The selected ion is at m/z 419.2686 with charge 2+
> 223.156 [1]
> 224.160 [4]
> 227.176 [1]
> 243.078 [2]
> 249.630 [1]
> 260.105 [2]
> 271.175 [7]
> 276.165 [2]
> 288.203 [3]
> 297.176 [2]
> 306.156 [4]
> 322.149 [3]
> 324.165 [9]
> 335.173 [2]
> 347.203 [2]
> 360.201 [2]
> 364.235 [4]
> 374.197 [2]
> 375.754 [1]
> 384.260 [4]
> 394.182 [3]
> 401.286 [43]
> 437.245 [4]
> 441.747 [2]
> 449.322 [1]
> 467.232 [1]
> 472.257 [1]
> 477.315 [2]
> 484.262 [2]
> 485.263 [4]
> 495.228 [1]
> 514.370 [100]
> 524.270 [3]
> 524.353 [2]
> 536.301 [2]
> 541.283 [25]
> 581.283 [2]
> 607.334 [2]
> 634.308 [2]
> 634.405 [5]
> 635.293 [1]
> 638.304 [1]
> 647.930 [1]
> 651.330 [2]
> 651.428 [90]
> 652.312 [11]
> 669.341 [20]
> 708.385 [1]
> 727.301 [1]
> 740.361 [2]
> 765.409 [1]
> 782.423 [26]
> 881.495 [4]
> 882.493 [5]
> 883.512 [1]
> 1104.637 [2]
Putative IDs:
1. SVHIILR: fairly confident
Elemental formula: C38H68N12O9
Cleavages seen: 5 of 6
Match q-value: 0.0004
Measured neutral mass: 836.523 Da
Termini: one end was not made by the enzyme
Residues whose order the peaks leave open: L6-R7
Peak identities:
> 223.156 [1] (?)
> 224.160 [4] (?)
> 227.176 [1] (II internal)
> 243.078 [2] (?)
> 249.630 [1] (?)
> 260.105 [2] (?)
> 271.175 [7] (y2-NH3)
> 276.165 [2] (?)
> 288.203 [3] (y2)
> 297.176 [2] (?)
> 306.156 [4] (b3-H2O)
> 322.149 [3] (?)
> 324.165 [9] (b3)
> 335.173 [2] (?)
> 347.203 [2] (?)
> 360.201 [2] (?)
> 364.235 [4] (HII internal)
> 374.197 [2] (?)
> 375.754 [1] (y6 2+)
> 384.260 [4] (y3-NH3)
> 394.182 [3] (?)
> 401.286 [43] (y3)
> 437.245 [4] (b4)
> 441.747 [2] (?)
> 449.322 [1] (?)
> 467.232 [1] (?)
> 472.257 [1] (?)
> 477.315 [2] (HIIL internal)
> 484.262 [2] (?)
> 485.263 [4] (?)
> 495.228 [1] (?)
> 514.370 [100] (y4)
> 524.270 [3] (?)
> 524.353 [2] (?)
> 536.301 [2] (?)
> 541.283 [25] (?)
> 581.283 [2] (?)
> 607.334 [2] (?)
> 634.308 [2] (?)
> 634.405 [5] (y5-NH3)
> 635.293 [1] (?)
> 638.304 [1] (?)
> 647.930 [1] (?)
> 651.330 [2] (?)
> 651.428 [90] (y5)
> 652.312 [11] (?)
> 669.341 [20] (?)
> 708.385 [1] (?)
> 727.301 [1] (?)
> 740.361 [2] (?)
> 765.409 [1] (?)
> 782.423 [26] (?)
> 881.495 [4] (?)
> 882.493 [5] (?)
> 883.512 [1] (?)
> 1104.637 [2] (?)

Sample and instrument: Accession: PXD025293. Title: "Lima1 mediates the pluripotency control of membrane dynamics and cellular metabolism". The sample derives from Mus musculus. Digestion protease: trypsin. What were the spectra measured on? timsTOF Pro. Charge deconvolution was applied to those fragments whose charge was readable.